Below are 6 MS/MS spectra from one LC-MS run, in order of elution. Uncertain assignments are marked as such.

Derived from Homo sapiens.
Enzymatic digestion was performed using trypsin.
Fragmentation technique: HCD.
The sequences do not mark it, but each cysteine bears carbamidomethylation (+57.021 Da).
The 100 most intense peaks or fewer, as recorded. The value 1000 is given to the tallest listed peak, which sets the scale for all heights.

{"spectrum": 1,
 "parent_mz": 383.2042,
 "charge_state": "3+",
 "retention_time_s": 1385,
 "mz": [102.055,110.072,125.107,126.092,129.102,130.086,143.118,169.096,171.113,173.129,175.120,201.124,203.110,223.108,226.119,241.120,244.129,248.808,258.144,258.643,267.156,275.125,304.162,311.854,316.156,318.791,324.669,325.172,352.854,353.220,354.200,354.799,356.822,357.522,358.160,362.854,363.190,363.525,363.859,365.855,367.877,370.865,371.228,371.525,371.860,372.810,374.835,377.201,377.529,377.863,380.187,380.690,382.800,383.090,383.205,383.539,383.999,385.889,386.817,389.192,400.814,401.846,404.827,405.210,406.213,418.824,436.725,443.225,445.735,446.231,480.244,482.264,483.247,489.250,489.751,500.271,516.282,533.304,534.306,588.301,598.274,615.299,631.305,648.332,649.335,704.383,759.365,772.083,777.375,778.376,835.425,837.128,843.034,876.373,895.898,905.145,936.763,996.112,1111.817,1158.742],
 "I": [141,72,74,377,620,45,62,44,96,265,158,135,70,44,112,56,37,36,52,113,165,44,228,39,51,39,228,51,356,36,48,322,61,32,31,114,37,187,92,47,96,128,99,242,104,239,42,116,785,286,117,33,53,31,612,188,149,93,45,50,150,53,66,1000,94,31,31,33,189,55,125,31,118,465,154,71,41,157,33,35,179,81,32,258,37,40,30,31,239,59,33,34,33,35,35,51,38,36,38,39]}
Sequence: [Acetyl]-KSLEDKTER
Posterior probability: 0.99
Mods: acetylation on the N-terminus
Formula: C47H82N14O19
Neutral mass: 1146.591 Da
Order not fixed by the main ion series: none
Marked peaks:
102.055  immonium E
143.118  a1+
171.113  b1+
173.129  internal-SL-CO
175.120  y1+
201.124  internal-SL
203.110  y3++
241.120  b2-NH3+
244.129  internal-DK
258.144  b2+
258.643  y4-NH3++
267.156  y4++
304.162  y2+
316.156  y5-NH3++
324.669  y5++
325.172  y5++ 13C
353.220  b3-H2O+
354.200  b3-NH3+
358.160  internal-LED
371.228  b3+
377.201  precursor-H2O+++
377.529  precursor-NH3+++
377.863  precursor-NH3+++ 13C
380.187  y6-H2O++
380.690  y6-H2O++ 13C
383.205  precursor+++
383.539  precursor+++ 13C
389.192  y6++
405.210  y3+
406.213  y3+ 13C
436.725  y7-H2O++
445.735  y7++
480.244  y8-H2O++
482.264  b4-H2O+
483.247  b4-NH3+
489.250  y8++
489.751  y8++ 13C
500.271  b4+
516.282  y4-NH3+
533.304  y4+
534.306  y4+ 13C
598.274  b5-NH3+
615.299  b5+
631.305  y5-NH3+
648.332  y5+
649.335  y5+ 13C
759.365  y6-H2O+
777.375  y6+
778.376  y6+ 13C

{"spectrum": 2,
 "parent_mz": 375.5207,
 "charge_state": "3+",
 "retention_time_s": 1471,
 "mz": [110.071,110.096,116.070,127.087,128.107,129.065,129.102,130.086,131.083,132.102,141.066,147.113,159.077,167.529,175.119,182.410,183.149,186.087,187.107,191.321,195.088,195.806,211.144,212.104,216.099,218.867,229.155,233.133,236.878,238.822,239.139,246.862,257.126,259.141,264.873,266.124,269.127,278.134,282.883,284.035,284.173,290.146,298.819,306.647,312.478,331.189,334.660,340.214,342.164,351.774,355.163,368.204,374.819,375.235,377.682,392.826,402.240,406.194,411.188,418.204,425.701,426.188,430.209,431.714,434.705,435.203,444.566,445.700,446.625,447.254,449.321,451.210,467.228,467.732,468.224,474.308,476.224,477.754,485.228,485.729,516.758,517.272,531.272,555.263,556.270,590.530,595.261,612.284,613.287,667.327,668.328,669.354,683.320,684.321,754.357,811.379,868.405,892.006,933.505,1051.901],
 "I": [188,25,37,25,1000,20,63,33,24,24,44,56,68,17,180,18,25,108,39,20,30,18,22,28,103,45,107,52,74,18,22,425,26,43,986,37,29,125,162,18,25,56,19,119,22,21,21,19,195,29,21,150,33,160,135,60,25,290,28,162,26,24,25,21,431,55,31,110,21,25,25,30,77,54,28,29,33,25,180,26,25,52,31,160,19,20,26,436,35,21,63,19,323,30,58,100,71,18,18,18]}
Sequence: [Acetyl]-LTGGAAGHQDR
Posterior probability: 0.99
Mods: acetylation on the N-terminus
Formula: C45H73N17O17
Neutral mass: 1123.540 Da
Order not fixed by the main ion series: none
Marked peaks:
110.071  immonium H
128.107  a1+
129.065  internal-GA
131.083  internal-TG-CO
141.066  internal-TG-H2O
159.077  internal-TG
175.119  y1+
186.087  internal-GGA
195.088  internal-GH
216.099  internal-TGG
229.155  a2+
239.139  b2-H2O+
257.126  internal-GGAA
266.124  internal-HQ
269.127  y4-H2O++
278.134  y4++
290.146  y2+
306.647  y5++
342.164  y6++
377.682  y7++
406.194  y8++
418.204  y3+
425.701  y9-H2O++
426.188  y9-NH3++
434.705  y9++
435.203  y9++ 13C
476.224  y10-H2O++
485.228  y10++
485.729  y10++ 13C
555.263  y4+
556.270  y4+ 13C
595.261  y5-NH3+
612.284  y5+
613.287  y5+ 13C
683.320  y6+
684.321  y6+ 13C
754.357  y7+
811.379  y8+
868.405  y9+

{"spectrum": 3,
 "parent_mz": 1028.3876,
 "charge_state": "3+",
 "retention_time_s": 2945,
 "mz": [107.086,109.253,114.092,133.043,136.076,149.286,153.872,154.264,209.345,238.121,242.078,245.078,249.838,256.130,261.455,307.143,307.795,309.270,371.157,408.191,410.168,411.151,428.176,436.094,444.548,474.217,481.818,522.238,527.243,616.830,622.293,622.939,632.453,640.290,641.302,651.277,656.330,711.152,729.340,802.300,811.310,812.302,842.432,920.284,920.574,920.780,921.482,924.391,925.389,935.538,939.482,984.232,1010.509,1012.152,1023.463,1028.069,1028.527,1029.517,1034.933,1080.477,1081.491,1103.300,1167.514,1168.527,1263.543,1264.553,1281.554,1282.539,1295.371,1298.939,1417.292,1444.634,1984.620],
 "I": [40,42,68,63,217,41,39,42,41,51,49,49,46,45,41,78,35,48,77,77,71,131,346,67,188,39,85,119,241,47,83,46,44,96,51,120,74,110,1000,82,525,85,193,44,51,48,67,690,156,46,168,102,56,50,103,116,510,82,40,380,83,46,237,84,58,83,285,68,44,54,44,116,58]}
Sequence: [Acetyl]-VNDGVCDCCDGTDEYNSGVICENTCK
Posterior probability: 0.99
Mods: acetylation on the N-terminus
Formula: C118H183N35O52S5
Neutral mass: 3082.141 Da
Order not fixed by the main ion series: V1-N2, C6-D7, C8-E14, C25-K26
Marked peaks:
114.092  a1+
133.043  immonium C(cam)
136.076  immonium Y
238.121  b2-H2O+
245.078  internal-DE
256.130  b2+
307.143  y2+
371.157  b3+
408.191  y3+
410.168  b4-H2O+
411.151  b4-NH3+
428.176  b4+
436.094  internal-CDC
522.238  y4+
527.243  b5+
651.277  y5+
802.300  b7+
811.310  y6+
924.391  y7+
925.389  y7+ 13C
1023.463  y8+
1080.477  y9+
1167.514  y10+
1168.527  y10+ 13C
1263.543  y11-H2O+
1264.553  y11-NH3+
1281.554  y11+
1444.634  y12+

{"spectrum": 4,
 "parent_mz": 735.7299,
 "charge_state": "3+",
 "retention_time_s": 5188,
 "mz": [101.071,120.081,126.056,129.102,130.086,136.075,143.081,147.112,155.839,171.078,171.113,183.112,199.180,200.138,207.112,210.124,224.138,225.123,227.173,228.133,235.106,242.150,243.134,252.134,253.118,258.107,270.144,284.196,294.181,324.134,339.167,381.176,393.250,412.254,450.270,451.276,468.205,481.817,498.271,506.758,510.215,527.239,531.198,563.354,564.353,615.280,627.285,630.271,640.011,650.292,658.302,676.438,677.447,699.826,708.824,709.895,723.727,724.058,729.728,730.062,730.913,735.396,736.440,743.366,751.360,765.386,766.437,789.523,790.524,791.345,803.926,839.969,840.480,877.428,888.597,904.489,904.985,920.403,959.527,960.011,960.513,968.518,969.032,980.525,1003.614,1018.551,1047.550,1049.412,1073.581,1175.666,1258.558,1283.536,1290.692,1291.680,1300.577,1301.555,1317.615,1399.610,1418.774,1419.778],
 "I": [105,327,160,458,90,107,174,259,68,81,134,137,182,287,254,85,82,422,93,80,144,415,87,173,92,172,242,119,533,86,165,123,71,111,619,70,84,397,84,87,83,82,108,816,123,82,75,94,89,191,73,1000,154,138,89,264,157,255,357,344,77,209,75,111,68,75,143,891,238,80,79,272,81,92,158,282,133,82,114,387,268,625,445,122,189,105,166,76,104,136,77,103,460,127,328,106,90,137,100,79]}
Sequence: [Acetyl]-QVQEFLKDGDDVIIIGVFK
Posterior probability: 0.99
Mods: acetylation on the N-terminus
Formula: C102H161N23O31
Neutral mass: 2204.168 Da
Order not fixed by the main ion series: G9-D10
Marked peaks:
101.071  immonium Q
120.081  immonium F
129.102  y1-H2O+
130.086  y1-NH3+
143.081  a1+
147.112  y1+
171.078  b1+
171.113  internal-IG
199.180  internal-II-CO
200.138  internal-VQ-CO
227.173  internal-II
228.133  internal-VQ
242.150  a2+
252.134  b2-H2O+
253.118  b2-NH3+
258.107  internal-QE
270.144  b2+
284.196  internal-IIG
294.181  y2+
381.176  b3-NH3+
393.250  y3+
450.270  y4+
451.276  y4+ 13C
506.758  b8-H2O++
510.215  b4-NH3+
527.239  b4+
563.354  y5+
564.353  y5+ 13C
650.292  b11-H2O++
676.438  y6+
677.447  y6+ 13C
699.826  b12-H2O++
708.824  b12++
709.895  y13++
729.728  precursor-H2O+++
730.062  precursor-H2O+++ 13C
765.386  b13++
766.437  y14++
789.523  y7+
790.524  y7+ 13C
839.969  y15++
888.597  y8+
904.489  y16++
904.985  y16++ 13C
959.527  y17-H2O++
960.011  y17-NH3++
960.513  y17-NH3++ 13C
968.518  y17++
1003.614  y9+
1175.666  y11+
1290.692  y12+
1300.577  b11-NH3+
1317.615  b11+
1399.610  b12-NH3+
1418.774  y13+
1419.778  y13+ 13C

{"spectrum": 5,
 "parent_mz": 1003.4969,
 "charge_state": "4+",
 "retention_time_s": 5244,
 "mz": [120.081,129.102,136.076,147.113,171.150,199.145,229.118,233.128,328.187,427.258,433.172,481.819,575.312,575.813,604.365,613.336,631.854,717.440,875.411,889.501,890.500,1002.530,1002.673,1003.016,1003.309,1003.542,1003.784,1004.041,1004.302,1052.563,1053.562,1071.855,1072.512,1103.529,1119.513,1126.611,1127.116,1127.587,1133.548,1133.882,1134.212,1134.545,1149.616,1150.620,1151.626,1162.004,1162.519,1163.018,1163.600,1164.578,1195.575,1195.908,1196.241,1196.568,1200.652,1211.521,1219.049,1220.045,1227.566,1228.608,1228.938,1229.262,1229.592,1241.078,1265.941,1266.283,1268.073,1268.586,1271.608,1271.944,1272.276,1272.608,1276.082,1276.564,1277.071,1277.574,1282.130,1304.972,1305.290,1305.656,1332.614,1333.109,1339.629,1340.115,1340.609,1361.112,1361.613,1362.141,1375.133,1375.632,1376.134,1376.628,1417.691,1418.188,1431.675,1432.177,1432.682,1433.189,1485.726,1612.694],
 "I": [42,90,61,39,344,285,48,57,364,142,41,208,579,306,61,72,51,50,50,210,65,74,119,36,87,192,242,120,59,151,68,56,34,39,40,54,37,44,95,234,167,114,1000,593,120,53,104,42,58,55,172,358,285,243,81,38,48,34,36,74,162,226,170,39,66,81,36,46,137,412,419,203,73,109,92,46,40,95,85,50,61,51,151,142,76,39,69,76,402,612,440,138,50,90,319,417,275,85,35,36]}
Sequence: VVEVWWDEYKDYFYASRPESQALPYGDISELKK
Posterior probability: 0.90
Mods: none
Formula: C188H268N42O56
Neutral mass: 4009.958 Da
Order not fixed by the main ion series: W6-A22, G26-I28, S29-K32
Marked peaks:
120.081  immonium F
129.102  y1-H2O+
136.076  immonium Y
147.113  y1+
171.150  a2+
199.145  b2+
229.118  internal-VE
328.187  b3+
427.258  b4+
433.172  internal-PYGD
575.312  y10++
575.813  y10++ 13C
604.365  y5+
613.336  b5+
631.854  y11++
889.501  y8+
890.500  y8+ 13C
1052.563  y9+
1053.562  y9+ 13C
1133.548  y28+++
1133.882  y28+++ 13C
1134.212  y28+++ 13C2
1134.545  y28+++ 13C3
1149.616  y10+
1150.620  y10+ 13C
1151.626  y10+ 13C2
1195.575  y29+++
1195.908  y29+++ 13C
1196.241  y29+++ 13C2
1196.568  y29+++ 13C3
1228.608  y30+++
1228.938  y30+++ 13C
1229.262  y30+++ 13C2
1229.592  y30+++ 13C3
1271.608  y31+++
1271.944  y31+++ 13C
1272.276  y31+++ 13C2
1272.608  y31+++ 13C3
1375.133  b22++
1375.632  b22++ 13C
1376.134  b22++ 13C2
1376.628  b22++ 13C3
1431.675  b23++
1432.177  b23++ 13C
1432.682  b23++ 13C2
1433.189  b23++ 13C3

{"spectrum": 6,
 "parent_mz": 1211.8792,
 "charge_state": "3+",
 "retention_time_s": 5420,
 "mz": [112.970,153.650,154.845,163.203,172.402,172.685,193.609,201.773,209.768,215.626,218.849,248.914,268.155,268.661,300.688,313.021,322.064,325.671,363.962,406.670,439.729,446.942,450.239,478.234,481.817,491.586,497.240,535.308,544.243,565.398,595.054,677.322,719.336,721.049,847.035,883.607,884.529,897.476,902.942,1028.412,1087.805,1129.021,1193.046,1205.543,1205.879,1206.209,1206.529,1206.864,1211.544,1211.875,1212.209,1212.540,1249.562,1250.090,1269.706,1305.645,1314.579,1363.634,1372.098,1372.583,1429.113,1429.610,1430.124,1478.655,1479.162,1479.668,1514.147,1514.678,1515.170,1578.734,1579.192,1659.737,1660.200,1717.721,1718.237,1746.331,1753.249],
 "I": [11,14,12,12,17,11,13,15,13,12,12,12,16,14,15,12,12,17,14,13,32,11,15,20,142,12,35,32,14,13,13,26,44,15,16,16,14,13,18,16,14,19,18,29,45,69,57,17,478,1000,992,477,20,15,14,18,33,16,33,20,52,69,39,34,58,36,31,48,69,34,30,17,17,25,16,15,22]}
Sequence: KADYQAVDDEIEANLEEFDISEDDIDDGFRR via the M+1 peak
Posterior probability: 0.55
Alternative assignments: KADYQAVDDEIEAN[Deamidated]LEEFDISEDDIDDGFRR (prob. 0.30)
Neutral mass: 3632.616 Da (M+1 peak)
Marked peaks under the best match:
268.155  y4++
325.671  y5++
439.729  y7++
478.234  b4+
497.240  y8++
535.308  y4+
677.322  b6+
719.336  y12++
1193.046  y20++
1205.543  precursor-H2O+++
1205.879  precursor-H2O+++ 13C
1206.209  precursor-H2O+++ 13C2
1211.544  precursor+++
1211.875  precursor+++ 13C
1212.209  precursor+++ 13C2
1212.540  precursor+++ 13C3
1249.562  y21++
1429.113  y24++
1429.610  y24++ 13C
1430.124  y24++ 13C2
1478.655  y25++
1479.162  y25++ 13C
1479.668  y25++ 13C2
1514.147  y26++
1659.737  y28++